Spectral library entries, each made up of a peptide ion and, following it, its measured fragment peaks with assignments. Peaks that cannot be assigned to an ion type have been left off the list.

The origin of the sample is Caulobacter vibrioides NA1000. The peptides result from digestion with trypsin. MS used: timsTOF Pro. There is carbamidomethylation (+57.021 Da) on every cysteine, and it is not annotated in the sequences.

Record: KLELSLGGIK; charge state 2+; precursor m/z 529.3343
(242.183,34) <b2>
(258.143,36) <internal SLG>
(317.216,60) <y3>
(353.215,61) <b3-H2O>
(374.238,144) <y4>
(484.312,29) <b4>
(487.317,72) <y5>
(520.322,31) <precursor-H2O++>
(574.355,213) <y6>
(687.438,241) <y7>
(798.470,136) <b8>
(816.482,566) <y8>
(883.562,32) <a9>
(911.557,55) <b9>
(929.566,273) <y9>
(1057.662,999) <precursor>
Match confidence: 99%

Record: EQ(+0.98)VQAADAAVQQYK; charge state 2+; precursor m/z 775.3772
(259.091,511) <b2>
(358.162,299) <b3>
(438.233,221) <y3>
(468.208,241) <b4-H2O>
(486.220,243) <b4>
(529.261,208) <a5>
(539.243,193) <b5-H2O>
(549.267,334) <y4-NH3>
(557.256,189) <b5>
(566.297,202) <y4>
(610.286,250) <b6-H2O>
(628.293,197) <b6>
(665.358,490) <y5>
(736.394,536) <y6>
(807.435,391) <y7>
(885.388,116) <b9>
(922.463,810) <y8>
(984.470,137) <b10>
(993.497,999) <y9>
(1064.530,456) <y10>
(1192.616,96) <y11>
Match confidence: 95%
Other possibilities: EQVQ(+0.98)AADAAVQQYK - 5%